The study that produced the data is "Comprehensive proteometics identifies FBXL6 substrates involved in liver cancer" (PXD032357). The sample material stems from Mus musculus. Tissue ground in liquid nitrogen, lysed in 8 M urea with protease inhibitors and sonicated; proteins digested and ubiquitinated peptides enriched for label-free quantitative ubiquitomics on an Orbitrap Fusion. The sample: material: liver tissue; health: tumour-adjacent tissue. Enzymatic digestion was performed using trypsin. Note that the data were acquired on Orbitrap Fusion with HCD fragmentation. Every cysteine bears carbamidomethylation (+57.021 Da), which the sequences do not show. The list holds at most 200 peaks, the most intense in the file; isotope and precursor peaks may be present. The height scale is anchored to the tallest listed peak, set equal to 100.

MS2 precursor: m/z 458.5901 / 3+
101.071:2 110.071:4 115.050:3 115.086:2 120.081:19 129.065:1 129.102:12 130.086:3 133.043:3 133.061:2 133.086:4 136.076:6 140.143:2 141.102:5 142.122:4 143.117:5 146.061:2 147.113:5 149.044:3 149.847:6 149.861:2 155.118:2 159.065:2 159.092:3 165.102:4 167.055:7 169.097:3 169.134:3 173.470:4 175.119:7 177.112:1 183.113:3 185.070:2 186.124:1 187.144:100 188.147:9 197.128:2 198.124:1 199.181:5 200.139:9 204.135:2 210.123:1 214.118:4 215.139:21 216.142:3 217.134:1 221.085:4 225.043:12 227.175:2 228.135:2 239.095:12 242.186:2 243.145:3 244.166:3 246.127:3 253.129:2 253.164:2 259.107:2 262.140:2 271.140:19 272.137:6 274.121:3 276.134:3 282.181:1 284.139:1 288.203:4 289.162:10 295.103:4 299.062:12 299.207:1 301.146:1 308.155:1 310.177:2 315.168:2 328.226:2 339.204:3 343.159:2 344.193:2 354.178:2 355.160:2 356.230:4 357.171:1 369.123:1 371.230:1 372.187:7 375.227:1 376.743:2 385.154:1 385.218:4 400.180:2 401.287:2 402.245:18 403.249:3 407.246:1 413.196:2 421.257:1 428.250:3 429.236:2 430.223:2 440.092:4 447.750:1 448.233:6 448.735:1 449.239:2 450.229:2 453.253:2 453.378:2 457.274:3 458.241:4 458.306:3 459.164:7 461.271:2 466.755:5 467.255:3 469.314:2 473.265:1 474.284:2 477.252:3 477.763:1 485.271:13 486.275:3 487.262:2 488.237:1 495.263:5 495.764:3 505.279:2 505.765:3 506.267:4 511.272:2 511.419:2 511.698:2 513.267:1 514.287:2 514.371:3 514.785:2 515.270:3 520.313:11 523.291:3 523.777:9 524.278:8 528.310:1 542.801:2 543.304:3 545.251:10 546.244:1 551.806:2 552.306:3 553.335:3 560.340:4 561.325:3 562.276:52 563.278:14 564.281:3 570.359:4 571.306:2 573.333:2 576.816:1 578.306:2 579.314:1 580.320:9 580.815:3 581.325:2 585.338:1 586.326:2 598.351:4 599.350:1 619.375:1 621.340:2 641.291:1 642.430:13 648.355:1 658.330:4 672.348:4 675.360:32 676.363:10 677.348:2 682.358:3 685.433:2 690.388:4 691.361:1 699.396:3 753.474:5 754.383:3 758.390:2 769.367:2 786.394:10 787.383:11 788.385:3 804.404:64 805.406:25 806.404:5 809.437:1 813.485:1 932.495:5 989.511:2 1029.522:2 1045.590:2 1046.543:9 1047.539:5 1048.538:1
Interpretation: TLLK[GG]EICLRN
Chance of being right: 99%
Mods: a diglycine remnant of ubiquitin on K4
Chemical formula: C58H104N18O18S
Neutral mass: 1372.748 Da
Order not shown by the fragments: T1-L2
Fragment annotation: [(115.050, "y1-H2O"), (133.043, "imm C(cam)"), (133.061, "y1"), (187.144, "a2"), (188.147, "a2+i"), (197.128, "b2-H2O"), (199.181, "internal-LL-CO"), (215.139, "b2"), (216.142, "b2+i"), (227.175, "internal-LL"), (246.127, "internal-IC-CO"), (272.137, "y2-NH3"), (274.121, "internal-IC"), (289.162, "y2"), (328.226, "b3"), (344.193, "internal-K[GG]E-CO"), (354.178, "internal-K[GG]E-H2O"), (356.230, "internal-LK[GG]"), (372.187, "internal-K[GG]E"), (385.218, "y3-NH3"), (402.245, "y3"), (403.249, "y3+i"), (430.223, "internal-CLR"), (469.314, "internal-LLK[GG]"), (485.271, "internal-LK[GG]E"), (486.275, "internal-LK[GG]E+i"), (523.777, "y7^2"), (524.278, "y7^2+i"), (543.304, "b8^2"), (545.251, "y4-NH3"), (553.335, "b4-NH3"), (562.276, "y4"), (563.278, "y4+i"), (564.281, "y4+2i"), (570.359, "b4"), (571.306, "y8-H2O^2"), (580.320, "y8^2"), (658.330, "y5-NH3"), (675.360, "y5"), (676.363, "y5+i"), (786.394, "y6-H2O"), (787.383, "y6-NH3"), (788.385, "y6-NH3+i"), (804.404, "y6"), (805.406, "y6+i"), (806.404, "y6+2i"), (1029.522, "y7-NH3"), (1046.543, "y7"), (1047.539, "y7+i"), (1048.538, "y7+2i")]